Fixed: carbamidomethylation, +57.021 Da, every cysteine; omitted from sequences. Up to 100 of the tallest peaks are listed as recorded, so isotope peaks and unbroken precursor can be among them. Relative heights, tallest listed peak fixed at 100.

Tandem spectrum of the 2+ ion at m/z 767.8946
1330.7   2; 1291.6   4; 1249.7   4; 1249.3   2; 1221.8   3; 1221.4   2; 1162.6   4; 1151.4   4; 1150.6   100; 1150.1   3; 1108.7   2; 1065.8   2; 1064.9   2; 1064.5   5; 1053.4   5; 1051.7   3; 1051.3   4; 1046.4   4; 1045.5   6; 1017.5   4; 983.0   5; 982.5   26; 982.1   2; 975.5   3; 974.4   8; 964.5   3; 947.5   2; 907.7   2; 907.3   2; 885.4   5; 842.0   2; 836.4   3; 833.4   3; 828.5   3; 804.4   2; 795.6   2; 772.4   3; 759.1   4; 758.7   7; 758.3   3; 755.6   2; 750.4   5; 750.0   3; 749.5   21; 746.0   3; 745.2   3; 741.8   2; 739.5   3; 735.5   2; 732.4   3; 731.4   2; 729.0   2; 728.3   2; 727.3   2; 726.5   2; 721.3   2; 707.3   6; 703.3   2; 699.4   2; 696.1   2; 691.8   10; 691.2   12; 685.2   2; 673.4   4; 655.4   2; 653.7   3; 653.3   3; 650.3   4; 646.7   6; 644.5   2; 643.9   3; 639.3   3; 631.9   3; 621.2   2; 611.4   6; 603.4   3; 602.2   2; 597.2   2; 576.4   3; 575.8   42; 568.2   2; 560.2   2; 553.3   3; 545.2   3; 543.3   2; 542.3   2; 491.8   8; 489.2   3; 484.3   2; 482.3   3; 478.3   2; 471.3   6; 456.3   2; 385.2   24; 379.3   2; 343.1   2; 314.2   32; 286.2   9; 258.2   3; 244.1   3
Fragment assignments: 244.1: y2+ +PK | 673.4: y5+ +YHE | 772.4: y6+ +V | 885.4: y7+ +I | 982.5: y8+ +P | 1150.6: y10+ +PA | 575.8: y10++ | 314.2: b3+ +(fo)-VDA | 385.2: b4+ +A | 482.3: b5+ +P | 553.3: b6+ +A | 650.3: b7+ +P | 1162.6: b11+ | 1291.6: b12+ +E | 964.5: y8-H2O+ | 286.2: a3+
Top hit: (fo)-VDAAPAPIVYHEPK
Estimated confidence: 90%
Monoisotopic mass: 1533.7827 Da | Mass error: -5.3 ppm | Bond coverage: 9 of 13 | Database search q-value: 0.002

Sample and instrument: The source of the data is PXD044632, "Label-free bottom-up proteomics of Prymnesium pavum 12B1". The sample comes from Prymnesium parvum. Experimental condition: strain: 12B1; material: lyophilized cell pellet; extract: tryptic peptides (urea/SDS lysate). Enzyme used for proteolysis: trypsin. Setup: Orbitrap Fusion, CID. Fragment m/z values are accurate only to about 0.5.